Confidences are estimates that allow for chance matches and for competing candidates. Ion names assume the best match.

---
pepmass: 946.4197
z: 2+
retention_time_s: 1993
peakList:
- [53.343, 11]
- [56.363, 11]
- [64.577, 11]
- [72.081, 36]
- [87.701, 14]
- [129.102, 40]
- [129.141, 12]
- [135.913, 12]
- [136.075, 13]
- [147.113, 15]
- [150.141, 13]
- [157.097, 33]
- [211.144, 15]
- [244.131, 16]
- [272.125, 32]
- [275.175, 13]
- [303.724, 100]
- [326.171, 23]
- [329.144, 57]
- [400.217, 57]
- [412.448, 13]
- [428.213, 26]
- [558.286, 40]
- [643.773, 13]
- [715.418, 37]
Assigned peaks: [(72.081, "imm V"), (129.102, "a2"), (136.075, "imm Y"), (147.113, "y1"), (157.097, "b2"), (244.131, "a3"), (272.125, "b3"), (275.175, "y2"), (329.144, "b4"), (400.217, "a5"), (428.213, "b5"), (558.286, "y5")]
Best candidate: GVDGVYDSDPNTNPDAQK, 90%
Modifications: none
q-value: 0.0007
Species: Fructobacillus tropaeoli
Residues whose order the peaks leave open: G1-V2, Y6-N13, P14-A16

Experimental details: Sample species: Fructobacillus tropaeoli. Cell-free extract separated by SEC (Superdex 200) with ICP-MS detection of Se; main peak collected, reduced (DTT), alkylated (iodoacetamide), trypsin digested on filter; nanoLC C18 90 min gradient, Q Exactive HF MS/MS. The sample: strain: CRL 2034; material: cell-free extract; medium: MRSf; time: 24 h growth; extract: size-exclusion chromatography selenium peak fraction, trypsin digest. The digestion used trypsin. The instrument was Q Exactive HF, and the fragmentation method was HCD.